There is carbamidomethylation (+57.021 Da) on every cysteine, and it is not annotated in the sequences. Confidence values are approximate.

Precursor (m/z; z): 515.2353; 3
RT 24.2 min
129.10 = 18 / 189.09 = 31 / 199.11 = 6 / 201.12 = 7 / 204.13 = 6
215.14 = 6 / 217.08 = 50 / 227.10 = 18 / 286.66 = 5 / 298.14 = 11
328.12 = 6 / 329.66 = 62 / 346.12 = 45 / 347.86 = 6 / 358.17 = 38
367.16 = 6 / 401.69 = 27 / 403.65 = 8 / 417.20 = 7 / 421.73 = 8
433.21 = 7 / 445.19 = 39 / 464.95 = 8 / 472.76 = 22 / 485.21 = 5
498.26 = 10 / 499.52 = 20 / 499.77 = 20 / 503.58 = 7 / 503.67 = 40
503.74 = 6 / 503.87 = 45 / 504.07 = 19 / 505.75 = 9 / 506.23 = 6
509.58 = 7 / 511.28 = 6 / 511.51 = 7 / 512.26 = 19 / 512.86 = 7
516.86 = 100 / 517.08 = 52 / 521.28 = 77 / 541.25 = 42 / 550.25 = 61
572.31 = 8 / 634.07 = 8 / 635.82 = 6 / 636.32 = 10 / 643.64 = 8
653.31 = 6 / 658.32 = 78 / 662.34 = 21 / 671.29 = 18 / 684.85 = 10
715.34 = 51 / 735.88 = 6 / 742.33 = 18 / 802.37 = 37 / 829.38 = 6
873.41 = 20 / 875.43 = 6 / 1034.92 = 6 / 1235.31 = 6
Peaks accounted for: 204.13: y2 +GK, 433.21: y4 +ND, 658.32: y6 +PQ, 329.66: y6²⁺, 715.34: y7 +G, 358.17: y7²⁺, 802.37: y8 +S, 401.69: y8²⁺, 873.41: y9 +A, 550.25: y11²⁺ +PE, 217.08: b2 +SE, 346.12: b3 +E, 445.19: b4 +V, 671.29: b6 +PE, 742.33: b7 +A, 129.10: y1-H2O, 541.25: y11-H2O²⁺, 328.12: b3-H2O, 189.09: a2, 417.20: a4, 199.11: PE-CO internal, 227.10: PE internal, 298.14: PEA internal
Proposed sequence: SEEVPEASGPQNDGK - 0.99
Theoretical neutral mass: 1542.6798 Da
Cleavages seen: 9 of 14
Species: Homo sapiens
Observed mass: 1542.684 Da

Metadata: The specimen is from Homo sapiens. Fragment ions were generated by HCD.